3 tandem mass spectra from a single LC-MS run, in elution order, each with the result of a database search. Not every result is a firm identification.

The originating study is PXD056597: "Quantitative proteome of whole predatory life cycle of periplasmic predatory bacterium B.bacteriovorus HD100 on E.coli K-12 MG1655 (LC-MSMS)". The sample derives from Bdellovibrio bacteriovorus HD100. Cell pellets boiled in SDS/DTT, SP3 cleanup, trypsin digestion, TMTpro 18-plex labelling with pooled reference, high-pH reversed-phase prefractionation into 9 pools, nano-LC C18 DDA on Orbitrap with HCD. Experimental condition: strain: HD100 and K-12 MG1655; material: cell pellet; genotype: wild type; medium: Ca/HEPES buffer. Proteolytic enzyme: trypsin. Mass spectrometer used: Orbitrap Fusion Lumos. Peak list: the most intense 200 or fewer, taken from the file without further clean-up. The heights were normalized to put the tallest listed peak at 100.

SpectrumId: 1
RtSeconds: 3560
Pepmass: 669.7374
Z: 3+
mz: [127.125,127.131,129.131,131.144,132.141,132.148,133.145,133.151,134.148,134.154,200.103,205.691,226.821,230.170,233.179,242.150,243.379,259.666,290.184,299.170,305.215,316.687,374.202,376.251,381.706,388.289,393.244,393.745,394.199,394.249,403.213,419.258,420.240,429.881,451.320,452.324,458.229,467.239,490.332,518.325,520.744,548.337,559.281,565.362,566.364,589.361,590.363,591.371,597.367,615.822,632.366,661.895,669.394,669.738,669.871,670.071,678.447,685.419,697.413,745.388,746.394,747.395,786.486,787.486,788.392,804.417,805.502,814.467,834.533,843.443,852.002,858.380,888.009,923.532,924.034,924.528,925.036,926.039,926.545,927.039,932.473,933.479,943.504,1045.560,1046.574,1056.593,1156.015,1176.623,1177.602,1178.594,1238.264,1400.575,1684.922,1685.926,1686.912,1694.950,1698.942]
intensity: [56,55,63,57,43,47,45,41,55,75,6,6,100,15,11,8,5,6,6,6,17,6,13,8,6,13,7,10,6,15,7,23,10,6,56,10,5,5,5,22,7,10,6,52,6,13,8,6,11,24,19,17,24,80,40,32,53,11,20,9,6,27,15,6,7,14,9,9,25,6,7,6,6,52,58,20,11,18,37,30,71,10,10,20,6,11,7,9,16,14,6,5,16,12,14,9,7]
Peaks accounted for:
451.32	y1 +K[TMTpro]
685.42	y3 +AY
814.47	y4 +E
943.50	y5 +E
1056.59	y6 +L
420.24	b1 +[TMTpro]-D
597.37	b5++
661.90	b6++ +E
697.41	b7++ +A
834.53	b2-H2O
669.74	precursor+++
305.22	cleaved tag
127.13	reporter
127.13	reporter
129.13	reporter
131.14	reporter
132.14	reporter
132.15	reporter
133.15	reporter
133.15	reporter
134.15	reporter
134.15	reporter
452.32	y1 isotope
670.07	precursor+++ isotope
Best match: [TMTpro]-DK[TMTpro]VLEEAYK[TMTpro] (95%)
Likely also present: [TMTpro]-NVNDGQIQGVINK[TMTpro] (3+, m/z 669.72): b2 518.33, y2 565.36, b3 632.37, y3 678.45, b4 747.40, b5 804.42, b6 932.47, b7 1045.56

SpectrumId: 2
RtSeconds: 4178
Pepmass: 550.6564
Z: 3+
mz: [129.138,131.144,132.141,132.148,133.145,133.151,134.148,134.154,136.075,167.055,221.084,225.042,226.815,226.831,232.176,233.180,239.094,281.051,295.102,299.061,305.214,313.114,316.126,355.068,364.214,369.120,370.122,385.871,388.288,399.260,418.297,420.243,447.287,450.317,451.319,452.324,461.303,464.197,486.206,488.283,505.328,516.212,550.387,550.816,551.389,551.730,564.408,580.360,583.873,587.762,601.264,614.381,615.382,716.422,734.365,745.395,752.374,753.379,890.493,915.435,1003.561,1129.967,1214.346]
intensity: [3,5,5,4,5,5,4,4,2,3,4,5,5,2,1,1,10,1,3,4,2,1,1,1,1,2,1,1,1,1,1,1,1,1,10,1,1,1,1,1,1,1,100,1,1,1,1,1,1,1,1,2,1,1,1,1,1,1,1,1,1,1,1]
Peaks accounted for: no ion series assigned
Best match: none found

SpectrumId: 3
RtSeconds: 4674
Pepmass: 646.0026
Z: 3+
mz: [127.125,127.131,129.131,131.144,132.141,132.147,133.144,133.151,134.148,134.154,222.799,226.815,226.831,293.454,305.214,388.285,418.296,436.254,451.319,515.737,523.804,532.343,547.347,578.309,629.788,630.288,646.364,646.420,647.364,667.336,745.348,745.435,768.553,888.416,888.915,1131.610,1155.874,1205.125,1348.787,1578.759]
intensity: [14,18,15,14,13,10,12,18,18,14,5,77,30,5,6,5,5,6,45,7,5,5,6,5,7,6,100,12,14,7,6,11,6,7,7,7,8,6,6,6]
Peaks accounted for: no ion series assigned
Best match: no peptide assigned